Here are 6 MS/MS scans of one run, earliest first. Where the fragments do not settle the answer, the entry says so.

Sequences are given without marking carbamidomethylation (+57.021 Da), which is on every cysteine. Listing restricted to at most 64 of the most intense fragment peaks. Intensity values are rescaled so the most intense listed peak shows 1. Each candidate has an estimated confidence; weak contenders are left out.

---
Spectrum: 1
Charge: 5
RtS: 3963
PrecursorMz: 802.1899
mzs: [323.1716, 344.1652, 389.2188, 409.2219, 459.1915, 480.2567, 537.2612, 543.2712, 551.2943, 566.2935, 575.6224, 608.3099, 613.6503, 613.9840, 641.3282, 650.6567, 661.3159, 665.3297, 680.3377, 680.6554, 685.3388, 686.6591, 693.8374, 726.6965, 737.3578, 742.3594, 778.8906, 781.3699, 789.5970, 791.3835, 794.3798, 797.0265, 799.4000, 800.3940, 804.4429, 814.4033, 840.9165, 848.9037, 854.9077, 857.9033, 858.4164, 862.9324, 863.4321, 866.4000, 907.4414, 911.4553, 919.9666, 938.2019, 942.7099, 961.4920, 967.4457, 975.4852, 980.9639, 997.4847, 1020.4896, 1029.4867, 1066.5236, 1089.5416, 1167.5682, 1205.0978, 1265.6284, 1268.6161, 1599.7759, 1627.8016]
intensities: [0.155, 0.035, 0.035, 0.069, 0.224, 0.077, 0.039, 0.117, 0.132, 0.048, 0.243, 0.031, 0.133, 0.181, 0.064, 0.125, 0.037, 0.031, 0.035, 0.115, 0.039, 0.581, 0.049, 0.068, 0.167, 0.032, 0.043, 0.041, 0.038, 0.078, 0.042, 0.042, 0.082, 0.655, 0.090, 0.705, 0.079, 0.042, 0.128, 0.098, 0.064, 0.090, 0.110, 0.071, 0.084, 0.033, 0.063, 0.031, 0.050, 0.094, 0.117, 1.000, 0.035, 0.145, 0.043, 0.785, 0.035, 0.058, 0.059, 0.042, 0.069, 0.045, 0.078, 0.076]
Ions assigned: y3 +SFR at 409.2219 | y4 +A at 480.2567 | y5 +A at 551.2943 | y6 +E at 680.3377 | y7 +G at 737.3578 | y8 +E at 866.4000 | y9 +T at 967.4457 | y10 +V at 1066.5236 | y11 +T at 1167.5682 | y12 +T at 1268.6161 | y15 +PPH at 1599.7759 | y15++ at 800.3940 | y16++ +D at 857.9033 | y17++ +V at 907.4414 | y18++ +M(+15.99) at 980.9639 | y19++ +P at 1029.4867 | y19+++ at 686.6591 | b3 +IQF at 389.2188 | b10 at 1265.6284 | b13++ +PHG at 778.8906 | b14 +A at 1627.8016 | b14++ at 814.4033 | b14+++ at 543.2712 | b15++ +P at 862.9324 | b15+++ at 575.6224 | b16++ +P at 911.4553 | b17++ +Q at 975.4852 | b17+++ at 650.6567 | y15-H2O++ at 791.3835 | y16-H2O++ at 848.9037 | y19-CH4SO++ at 997.4847 | int. PPQ at 323.1716 | int. PM(+15.99)V at 344.1652 | int. PM(+15.99)VD at 459.1915 | b15++ isotope at 863.4321
Best hit: IQFVERPEEHPHGAPPQPM(+15.99)VDPPHTTVTEGEAASFR
How sure: high
Organism: Pristionchus pacificus

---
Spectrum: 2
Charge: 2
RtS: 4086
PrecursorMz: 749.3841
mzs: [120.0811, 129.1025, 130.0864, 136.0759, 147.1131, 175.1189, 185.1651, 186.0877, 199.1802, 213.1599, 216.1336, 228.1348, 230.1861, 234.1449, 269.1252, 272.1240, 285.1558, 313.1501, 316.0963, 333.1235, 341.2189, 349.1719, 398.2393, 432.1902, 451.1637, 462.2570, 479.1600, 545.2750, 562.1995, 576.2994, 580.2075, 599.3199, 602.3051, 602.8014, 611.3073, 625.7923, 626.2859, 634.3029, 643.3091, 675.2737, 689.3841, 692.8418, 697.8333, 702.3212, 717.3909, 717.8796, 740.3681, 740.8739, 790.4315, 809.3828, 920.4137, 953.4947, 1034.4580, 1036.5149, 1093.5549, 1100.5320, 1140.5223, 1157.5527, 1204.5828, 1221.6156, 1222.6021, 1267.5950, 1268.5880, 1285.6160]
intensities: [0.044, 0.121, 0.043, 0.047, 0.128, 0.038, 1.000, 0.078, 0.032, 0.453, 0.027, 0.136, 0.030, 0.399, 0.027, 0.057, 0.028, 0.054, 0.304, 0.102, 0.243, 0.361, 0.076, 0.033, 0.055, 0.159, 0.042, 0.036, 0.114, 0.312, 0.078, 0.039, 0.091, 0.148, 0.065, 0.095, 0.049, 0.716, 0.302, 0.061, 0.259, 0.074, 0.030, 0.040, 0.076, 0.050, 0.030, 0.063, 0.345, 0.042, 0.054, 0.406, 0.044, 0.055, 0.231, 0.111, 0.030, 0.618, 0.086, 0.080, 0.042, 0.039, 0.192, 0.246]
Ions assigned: y1 +K at 147.1131 | y2 +S at 234.1449 | y3 +D at 349.1719 | y4 +I at 462.2570 | y5 +N at 576.2994 | y6 +L at 689.3841 | y7 +T at 790.4315 | y8 +Y at 953.4947 | y9 +M(+15.99) at 1100.5320 | y10 +G at 1157.5527 | y11 +Q at 1285.6160 | y11++ at 643.3091 | y12++ +V at 692.8418 | b2 +LV at 213.1599 | b3 +Q at 341.2189 | b4 +G at 398.2393 | b5 +M(+15.99) at 545.2750 | b7 +YT at 809.3828 | b9 +LN at 1036.5149 | y1-H2O at 129.1025 | y1-NH3 at 130.0864 | y2-H2O at 216.1336 | y10-CH4SO at 1093.5549 | y10-NH3 at 1140.5223 | y11-CH4SO at 1221.6156 | y11-H2O at 1267.5950 | y11-NH3 at 1268.5880 | y11-CH4SO++ at 611.3073 | y11-H2O++ at 634.3029 | a2 at 185.1651 | prec-CH4SO++ at 717.3909 | prec-NH3++ at 740.8739 | int. QG at 186.0877 | int. VQ at 228.1348 | int. VQG at 285.1558 | int. QGM(+15.99) at 333.1235 | int. VQGM(+15.99) at 432.1902 | immonium Y at 136.0759
Best hit: LVQGM(+15.99)YTLNIDSK
How sure: high
Organism: Pristionchus pacificus

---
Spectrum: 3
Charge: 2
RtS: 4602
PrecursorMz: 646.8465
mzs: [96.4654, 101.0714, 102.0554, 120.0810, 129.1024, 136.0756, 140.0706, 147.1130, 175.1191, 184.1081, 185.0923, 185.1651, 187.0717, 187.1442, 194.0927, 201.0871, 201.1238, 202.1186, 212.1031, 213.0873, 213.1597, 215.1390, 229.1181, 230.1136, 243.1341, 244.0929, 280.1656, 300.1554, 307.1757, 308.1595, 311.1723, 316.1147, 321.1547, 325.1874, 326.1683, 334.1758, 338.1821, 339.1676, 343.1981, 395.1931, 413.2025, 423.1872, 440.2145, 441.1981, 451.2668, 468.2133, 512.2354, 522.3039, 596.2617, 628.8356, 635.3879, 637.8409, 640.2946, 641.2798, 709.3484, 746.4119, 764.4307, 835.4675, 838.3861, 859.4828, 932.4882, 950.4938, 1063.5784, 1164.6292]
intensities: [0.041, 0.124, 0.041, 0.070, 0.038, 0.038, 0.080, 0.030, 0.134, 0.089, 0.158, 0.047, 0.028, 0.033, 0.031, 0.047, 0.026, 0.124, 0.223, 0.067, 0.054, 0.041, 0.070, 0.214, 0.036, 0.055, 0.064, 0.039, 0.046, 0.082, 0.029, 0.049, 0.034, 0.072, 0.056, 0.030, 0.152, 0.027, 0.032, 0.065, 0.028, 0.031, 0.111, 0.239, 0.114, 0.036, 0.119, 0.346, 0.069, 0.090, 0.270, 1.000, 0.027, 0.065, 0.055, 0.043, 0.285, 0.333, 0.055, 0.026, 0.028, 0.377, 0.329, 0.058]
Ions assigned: y1 +R at 175.1191 | y2 +Y at 338.1821 | y3 +I at 451.2668 | y4 +A at 522.3039 | y5 +I at 635.3879 | y6 +E at 764.4307 | y7 +A at 835.4675 | y8 +D at 950.4938 | y9 +L at 1063.5784 | y10 +T at 1164.6292 | b2 +QT at 230.1136 | b3 +L at 343.1981 | y2-NH3 at 321.1547 | y8-H2O at 932.4882 | b2-H2O at 212.1031 | b2-NH3 at 213.0873 | b3-H2O at 325.1874 | b3-NH3 at 326.1683 | b4-H2O at 440.2145 | b4-NH3 at 441.1981 | b5-NH3 at 512.2354 | b6-H2O at 640.2946 | b6-NH3 at 641.2798 | a1 at 101.0714 | a2 at 202.1186 | prec-H2O++ at 637.8409 | int. DA at 187.0717 | int. TL-CO at 187.1442 | int. AE at 201.0871 | int. LD-CO at 201.1238 | int. TL at 215.1390 | int. LD at 229.1181 | int. EI at 243.1341 | int. LDA at 300.1554 | int. DAE at 316.1147 | immonium E at 102.0554 | immonium Y at 136.0756
Best hit: QTLDAEIAIYR
How sure: high

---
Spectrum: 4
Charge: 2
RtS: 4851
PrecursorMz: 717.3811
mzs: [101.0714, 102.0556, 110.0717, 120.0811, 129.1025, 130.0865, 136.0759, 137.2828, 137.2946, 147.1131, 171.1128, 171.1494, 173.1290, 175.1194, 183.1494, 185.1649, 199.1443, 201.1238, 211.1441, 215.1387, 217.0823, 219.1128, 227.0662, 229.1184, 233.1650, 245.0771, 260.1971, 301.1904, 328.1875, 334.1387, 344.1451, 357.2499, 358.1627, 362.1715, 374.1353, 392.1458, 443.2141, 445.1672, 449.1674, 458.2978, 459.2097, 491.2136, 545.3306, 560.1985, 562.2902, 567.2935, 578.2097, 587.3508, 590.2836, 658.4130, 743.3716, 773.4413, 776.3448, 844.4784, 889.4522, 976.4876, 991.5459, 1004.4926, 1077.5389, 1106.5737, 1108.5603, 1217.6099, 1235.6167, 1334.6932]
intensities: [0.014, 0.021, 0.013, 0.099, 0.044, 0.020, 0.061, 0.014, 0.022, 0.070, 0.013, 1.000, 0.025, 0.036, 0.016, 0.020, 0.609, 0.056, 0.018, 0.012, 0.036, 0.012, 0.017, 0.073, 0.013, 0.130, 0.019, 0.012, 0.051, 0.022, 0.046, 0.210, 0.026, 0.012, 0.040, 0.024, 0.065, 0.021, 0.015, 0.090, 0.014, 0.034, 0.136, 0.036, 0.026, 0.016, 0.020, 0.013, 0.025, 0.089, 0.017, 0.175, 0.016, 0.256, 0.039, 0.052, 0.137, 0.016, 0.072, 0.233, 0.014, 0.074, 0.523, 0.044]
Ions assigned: y1 +K at 147.1131 | y2 +L at 260.1971 | y3 +P at 357.2499 | y4 +T at 458.2978 | y5 +S at 545.3306 | y6 +I at 658.4130 | y7 +D at 773.4413 | y8 +A at 844.4784 | y9 +F at 991.5459 | y10 +D at 1106.5737 | y11 +E at 1235.6167 | y12 +V at 1334.6932 | b2 +VV at 199.1443 | b3 +E at 328.1875 | b4 +D at 443.2141 | b5 +F at 590.2836 | b7 +AD at 776.3448 | y1-H2O at 129.1025 | y1-NH3 at 130.0865 | y11-H2O at 1217.6099 | a2 at 171.1494 | a5 at 562.2902 | int. IS-CO at 173.1290 | int. PL-CO at 183.1494 | int. IS at 201.1238 | int. PL at 211.1441 | int. ED-CO at 217.0823 | int. FA at 219.1128 | int. ED-H2O at 227.0662 | int. VE at 229.1184 | int. ED at 245.0771 | int. DFA at 334.1387 | int. VED at 344.1451 | int. EDF-H2O at 374.1353 | int. EDF at 392.1458 | int. DFAD at 449.1674 | int. VEDF at 491.2136 | immonium E at 102.0556 | immonium F at 120.0811
Best hit: VVEDFADISTPLK
How sure: high
Organism: Pristionchus pacificus

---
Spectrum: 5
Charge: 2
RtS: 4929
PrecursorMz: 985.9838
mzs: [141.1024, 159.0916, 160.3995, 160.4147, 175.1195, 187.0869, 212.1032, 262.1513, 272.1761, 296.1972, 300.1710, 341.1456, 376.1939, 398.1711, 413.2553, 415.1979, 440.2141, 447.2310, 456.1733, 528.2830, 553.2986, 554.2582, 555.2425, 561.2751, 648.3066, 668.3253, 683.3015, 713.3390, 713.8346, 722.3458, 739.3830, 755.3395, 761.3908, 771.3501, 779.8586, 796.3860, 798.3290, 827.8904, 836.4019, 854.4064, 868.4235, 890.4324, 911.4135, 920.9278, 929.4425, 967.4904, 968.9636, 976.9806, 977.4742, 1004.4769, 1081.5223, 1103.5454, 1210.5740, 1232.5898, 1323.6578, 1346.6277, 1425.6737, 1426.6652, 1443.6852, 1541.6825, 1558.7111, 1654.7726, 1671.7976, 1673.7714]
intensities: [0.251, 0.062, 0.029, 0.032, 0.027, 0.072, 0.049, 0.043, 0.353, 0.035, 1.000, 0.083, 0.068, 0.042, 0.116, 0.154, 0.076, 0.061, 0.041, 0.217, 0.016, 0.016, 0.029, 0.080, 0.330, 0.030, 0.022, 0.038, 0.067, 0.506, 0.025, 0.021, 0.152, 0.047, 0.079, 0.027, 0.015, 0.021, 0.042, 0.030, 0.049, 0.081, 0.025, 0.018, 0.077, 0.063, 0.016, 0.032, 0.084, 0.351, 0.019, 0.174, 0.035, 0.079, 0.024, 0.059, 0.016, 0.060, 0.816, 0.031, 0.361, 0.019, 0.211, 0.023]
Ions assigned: y1 +R at 175.1195 | y2 +S at 262.1513 | y3 +N at 376.1939 | y4 +A at 447.2310 | y5 +N at 561.2751 | y6 +S at 648.3066 | y7 +I at 761.3908 | y8 +E at 890.4324 | y9 +N at 1004.4769 | y10 +V at 1103.5454 | y11 +E at 1232.5898 | y12 +N at 1346.6277 | y13 +P at 1443.6852 | y13++ at 722.3458 | y14 +D at 1558.7111 | y14++ at 779.8586 | y15 +L at 1671.7976 | y15++ at 836.4019 | y16++ +W at 929.4425 | b2 +IW at 300.1710 | b3 +L at 413.2553 | b4 +D at 528.2830 | b6 +PN at 739.3830 | b7 +E at 868.4235 | b8 +V at 967.4904 | b10 +NE at 1210.5740 | b11 +I at 1323.6578 | y13-H2O at 1425.6737 | y13-NH3 at 1426.6652 | y13-H2O++ at 713.3390 | y13-NH3++ at 713.8346 | y14-NH3 at 1541.6825 | y14-NH3++ at 771.3501 | y15-NH3 at 1654.7726 | y15-NH3++ at 827.8904 | y16-NH3++ at 920.9278 | a2 at 272.1761 | prec-H2O++ at 976.9806 | prec-NH3++ at 977.4742 | int. PN at 212.1032 | int. PNE at 341.1456 | int. WLD at 415.1979 | int. LDPN at 440.2141 | int. DPNE at 456.1733 | int. PNEVN at 554.2582 | int. PNEVNE at 683.3015 | immonium W at 159.0916
Best hit: IWLDPNEVNEISNANSR
How sure: high
Organism: Pristionchus pacificus

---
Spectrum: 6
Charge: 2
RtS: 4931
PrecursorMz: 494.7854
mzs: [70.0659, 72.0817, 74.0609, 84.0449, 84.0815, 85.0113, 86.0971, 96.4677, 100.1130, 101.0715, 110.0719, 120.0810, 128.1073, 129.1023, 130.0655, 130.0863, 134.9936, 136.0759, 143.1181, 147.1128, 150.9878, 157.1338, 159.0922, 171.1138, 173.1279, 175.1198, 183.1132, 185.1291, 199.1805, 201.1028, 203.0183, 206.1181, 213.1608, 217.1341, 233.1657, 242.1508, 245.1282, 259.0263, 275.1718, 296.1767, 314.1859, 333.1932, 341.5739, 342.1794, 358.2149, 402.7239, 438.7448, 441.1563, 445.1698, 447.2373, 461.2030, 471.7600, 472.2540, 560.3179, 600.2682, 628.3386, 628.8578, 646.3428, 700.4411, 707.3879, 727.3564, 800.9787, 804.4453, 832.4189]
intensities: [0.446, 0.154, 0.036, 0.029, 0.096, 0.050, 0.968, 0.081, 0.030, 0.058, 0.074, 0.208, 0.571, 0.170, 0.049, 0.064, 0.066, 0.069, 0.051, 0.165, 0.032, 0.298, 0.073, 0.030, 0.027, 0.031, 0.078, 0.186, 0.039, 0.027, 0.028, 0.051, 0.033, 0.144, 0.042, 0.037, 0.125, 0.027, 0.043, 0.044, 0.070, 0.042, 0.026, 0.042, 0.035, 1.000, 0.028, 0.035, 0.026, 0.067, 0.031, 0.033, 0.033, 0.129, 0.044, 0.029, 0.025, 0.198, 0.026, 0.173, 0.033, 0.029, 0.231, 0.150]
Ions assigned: y1 +K at 147.1128 | y2 +W at 333.1932 | y3 +N at 447.2373 | y4 +L at 560.3179 | y5 +F at 707.3879 | y6 +P at 804.4453 | y6++ at 402.7239 | b2 +LA at 185.1291 | y1-H2O at 129.1023 | y1-NH3 at 130.0863 | a2 at 157.1338 | int. PF-CO at 217.1341 | int. PF at 245.1282 | int. PFL at 358.2149 | int. PFLN at 472.2540 | immonium P at 70.0659 | immonium K-NH3 at 84.0815 | immonium L/I at 86.0971 | immonium F at 120.0810 | immonium W at 159.0922
Best hit: LAPFLNWK
How sure: low
Other possibilities: LAPFINWK (low)
Mass alone cannot separate the I and L versions.

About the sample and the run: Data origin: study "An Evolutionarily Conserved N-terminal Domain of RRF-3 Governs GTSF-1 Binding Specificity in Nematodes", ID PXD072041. The study's record names Caenorhabditis briggsae and Pristionchus pacificus. Conditions of this sample: material: whole animals (gravid adults); genotype: wild type; treatment: IgG control (rabbit IgG); time: adult; extract: immunoprecipitation. Protein digestion was performed with trypsin. Mass spectrometer: Q Exactive Plus. Fragmentation method: HCD.